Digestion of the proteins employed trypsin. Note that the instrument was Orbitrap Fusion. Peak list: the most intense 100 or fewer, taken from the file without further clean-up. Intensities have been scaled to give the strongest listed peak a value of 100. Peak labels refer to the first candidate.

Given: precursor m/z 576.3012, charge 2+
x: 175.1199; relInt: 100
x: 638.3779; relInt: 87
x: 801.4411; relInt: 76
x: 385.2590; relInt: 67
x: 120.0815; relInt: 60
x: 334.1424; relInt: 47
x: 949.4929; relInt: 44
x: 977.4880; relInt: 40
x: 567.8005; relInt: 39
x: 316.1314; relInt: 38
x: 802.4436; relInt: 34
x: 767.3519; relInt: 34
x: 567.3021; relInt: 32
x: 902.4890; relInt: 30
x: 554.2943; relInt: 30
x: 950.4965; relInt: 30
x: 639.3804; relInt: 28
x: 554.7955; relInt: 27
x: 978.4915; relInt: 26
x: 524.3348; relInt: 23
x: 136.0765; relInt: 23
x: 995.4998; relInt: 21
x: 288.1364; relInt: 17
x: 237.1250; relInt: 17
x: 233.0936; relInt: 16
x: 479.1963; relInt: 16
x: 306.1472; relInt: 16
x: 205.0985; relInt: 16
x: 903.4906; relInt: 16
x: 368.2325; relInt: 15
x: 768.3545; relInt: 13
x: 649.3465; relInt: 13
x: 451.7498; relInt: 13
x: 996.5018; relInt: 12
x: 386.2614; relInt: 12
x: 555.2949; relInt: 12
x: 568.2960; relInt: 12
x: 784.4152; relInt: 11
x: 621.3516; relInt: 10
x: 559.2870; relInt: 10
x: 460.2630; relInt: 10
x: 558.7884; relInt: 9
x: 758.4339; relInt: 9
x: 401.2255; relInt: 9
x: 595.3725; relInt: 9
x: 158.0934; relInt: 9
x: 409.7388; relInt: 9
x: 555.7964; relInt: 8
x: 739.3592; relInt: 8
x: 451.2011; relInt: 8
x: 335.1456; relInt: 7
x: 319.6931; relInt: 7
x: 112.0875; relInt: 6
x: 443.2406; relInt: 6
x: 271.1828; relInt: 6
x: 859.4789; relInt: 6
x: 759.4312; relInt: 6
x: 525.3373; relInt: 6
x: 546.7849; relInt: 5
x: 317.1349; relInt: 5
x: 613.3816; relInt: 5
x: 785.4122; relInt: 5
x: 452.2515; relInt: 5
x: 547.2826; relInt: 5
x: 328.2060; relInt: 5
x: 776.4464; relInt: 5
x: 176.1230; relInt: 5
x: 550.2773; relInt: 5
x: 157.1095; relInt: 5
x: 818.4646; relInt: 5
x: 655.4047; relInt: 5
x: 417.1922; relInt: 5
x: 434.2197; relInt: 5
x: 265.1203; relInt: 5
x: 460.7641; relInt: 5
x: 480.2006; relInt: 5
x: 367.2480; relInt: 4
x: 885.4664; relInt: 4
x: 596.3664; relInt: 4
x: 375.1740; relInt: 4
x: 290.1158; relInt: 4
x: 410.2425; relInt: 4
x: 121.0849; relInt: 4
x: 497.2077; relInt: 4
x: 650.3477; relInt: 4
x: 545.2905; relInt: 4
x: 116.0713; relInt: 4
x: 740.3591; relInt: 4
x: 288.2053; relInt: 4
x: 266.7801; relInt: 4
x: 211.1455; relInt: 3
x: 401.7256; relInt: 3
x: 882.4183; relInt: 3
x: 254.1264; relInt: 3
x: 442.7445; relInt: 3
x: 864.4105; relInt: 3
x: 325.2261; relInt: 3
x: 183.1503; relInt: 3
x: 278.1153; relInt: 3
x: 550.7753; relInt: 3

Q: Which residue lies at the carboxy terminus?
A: Arginine (R)

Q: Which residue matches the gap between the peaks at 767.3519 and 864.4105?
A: Spacing 97.0586 -> proline (P), residue mass 97.0528.

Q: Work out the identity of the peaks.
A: y1+ +R at 175.1199; y2+ +L at 288.2053; y3+ +P at 385.2590; y4++ +R at 271.1828; y5+ +N at 655.4047; y5++ at 328.2060; y6+ +Y at 818.4646; y6++ at 409.7388; y7++ +T at 460.2630; b2+ +(fo)-GF at 233.0936; b3+ +T at 334.1424; b4+ +Y at 497.2077; b6+ +NR at 767.3519; b7+ +P at 864.4105; b8+ +L at 977.4880; y1-H2O+ at 157.1095; y1-NH3+ at 158.0934; y3-H2O+ at 367.2480; y3-NH3+ at 368.2325; y4-NH3+ at 524.3348; y5-NH3+ at 638.3779; y5-NH3++ at 319.6931; y6-NH3+ at 801.4411; y6-NH3++ at 401.2255; y7-NH3+ at 902.4890; y7-NH3++ at 451.7498; b3-H2O+ at 316.1314; b4-H2O+ at 479.1963; b6-H2O++ at 375.1740; a2+ at 205.0985; a3+ at 306.1472; a6+ at 739.3592; a8+ at 949.4929; precursor-H2O++ at 567.3021; int PL-CO at 183.1503; int PL at 211.1455; int TY-CO at 237.1250; int TY at 265.1203; int YN at 278.1153; int YNR at 434.2197; immonium R-NH3 at 112.0875; immonium F at 120.0815; immonium Y at 136.0765; immonium F isotope at 121.0849; y1+ isotope at 176.1230; b3-H2O+ isotope at 317.1349; b3+ isotope at 335.1456; y3+ isotope at 386.2614; y6-NH3++ isotope at 401.7256; y6++ isotope at 410.2425; y7-NH3++ isotope at 452.2515; y7++ isotope at 460.7641; b4-H2O+ isotope at 480.2006; y4-NH3+ isotope at 525.3373; precursor-H2O++ isotope at 567.8005; y5-NH3+ isotope at 639.3804; a6+ isotope at 740.3591; b6+ isotope at 768.3545; y6-NH3+ isotope at 802.4436; y7-NH3+ isotope at 903.4906; a8+ isotope at 950.4965; b8+ isotope at 978.4915

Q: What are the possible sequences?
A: (fo)-GFTYNRPLR
Confidence in the match: 90%
Close rivals: none